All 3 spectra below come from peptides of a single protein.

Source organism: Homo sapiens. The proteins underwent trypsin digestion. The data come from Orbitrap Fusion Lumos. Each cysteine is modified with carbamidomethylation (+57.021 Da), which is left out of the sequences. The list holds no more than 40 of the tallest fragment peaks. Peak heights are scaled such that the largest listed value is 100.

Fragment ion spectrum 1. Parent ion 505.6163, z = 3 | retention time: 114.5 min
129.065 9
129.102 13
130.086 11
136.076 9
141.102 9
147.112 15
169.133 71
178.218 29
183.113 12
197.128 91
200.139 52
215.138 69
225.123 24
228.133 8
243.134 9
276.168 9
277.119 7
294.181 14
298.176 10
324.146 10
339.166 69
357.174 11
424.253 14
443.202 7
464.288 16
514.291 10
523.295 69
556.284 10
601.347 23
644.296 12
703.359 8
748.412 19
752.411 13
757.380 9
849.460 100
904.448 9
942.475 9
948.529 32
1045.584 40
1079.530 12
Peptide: EINIPVTFHGLFK, 99%
Peak assignments: 129.102 (y1-H2O), 130.086 (y1-NH3), 147.112 (y1), 169.133 (PV-CO internal), 197.128 (PV internal), 200.139 (IN-CO internal), 215.138 (a2), 225.123 (b2-H2O), 228.133 (IN internal), 243.134 (b2), 276.168 (y2-H2O), 294.181 (y2), 298.176 (PVT internal), 339.166 (b3-H2O), 357.174 (b3), 424.253 (NIPV internal), 443.202 (TFHG internal), 464.288 (y4), 514.291 (y9-H2O++), 523.295 (y9++), 601.347 (y5), 748.412 (y6), 849.460 (y7), 948.529 (y8), 1045.584 (y9)

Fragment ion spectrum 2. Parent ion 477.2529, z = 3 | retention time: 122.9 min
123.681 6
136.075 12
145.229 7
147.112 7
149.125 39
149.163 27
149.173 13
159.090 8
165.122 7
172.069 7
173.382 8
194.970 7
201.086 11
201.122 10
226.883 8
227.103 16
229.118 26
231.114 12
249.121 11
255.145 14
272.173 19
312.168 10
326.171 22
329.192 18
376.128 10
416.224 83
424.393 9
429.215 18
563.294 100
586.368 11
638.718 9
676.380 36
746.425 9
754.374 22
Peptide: WLEPEVLFSGPR, 99%
Peak assignments: 159.090 (imm(W)), 201.122 (EV-CO internal), 227.103 (EP internal), 229.118 (EV internal), 255.145 (y2-NH3), 272.173 (y2), 312.168 (y3-NH3), 326.171 (PEV internal), 329.192 (y3), 416.224 (y4), 429.215 (b3), 563.294 (y5), 676.380 (y6), 754.374 (b6)

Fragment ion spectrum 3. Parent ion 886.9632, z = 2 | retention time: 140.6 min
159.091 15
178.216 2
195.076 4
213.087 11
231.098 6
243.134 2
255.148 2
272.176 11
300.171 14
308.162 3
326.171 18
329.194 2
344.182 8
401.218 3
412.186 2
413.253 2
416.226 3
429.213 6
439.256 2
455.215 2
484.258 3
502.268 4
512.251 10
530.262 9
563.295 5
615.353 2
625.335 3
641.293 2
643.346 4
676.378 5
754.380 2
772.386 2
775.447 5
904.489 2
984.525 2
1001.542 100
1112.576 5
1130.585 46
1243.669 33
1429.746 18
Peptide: ETIWLEPEVLFSGPR, 99%
Peak assignments: 159.091 (imm(W)), 213.087 (b2-H2O), 231.098 (b2), 243.134 (LE internal), 255.148 (y2-NH3), 272.176 (y2), 300.171 (IW internal), 326.171 (b3-H2O), 329.194 (y3), 344.182 (b3), 401.218 (TIW internal), 413.253 (IWL internal), 416.226 (y4), 429.213 (WLE internal), 439.256 (PEVL internal), 455.215 (EPEV internal), 502.268 (a4), 512.251 (b4-H2O), 530.262 (b4), 563.295 (y5), 615.353 (a5), 625.335 (b5-H2O), 643.346 (b5), 676.378 (y6), 754.380 (b6-H2O), 772.386 (b6), 775.447 (y7), 904.489 (y8), 1001.542 (y9), 1112.576 (y10-H2O), 1130.585 (y10), 1243.669 (y11), 1429.746 (y12)

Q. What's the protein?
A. Retinoid isomerohydrolase (RPE65, Q16518).

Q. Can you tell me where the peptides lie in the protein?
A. ETIWLEPEVLFSGPR (399-413), WLEPEVLFSGPR (402-413), EINIPVTFHGLFK (519-531).

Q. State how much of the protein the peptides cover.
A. A total of 28 of 533 residues (5%).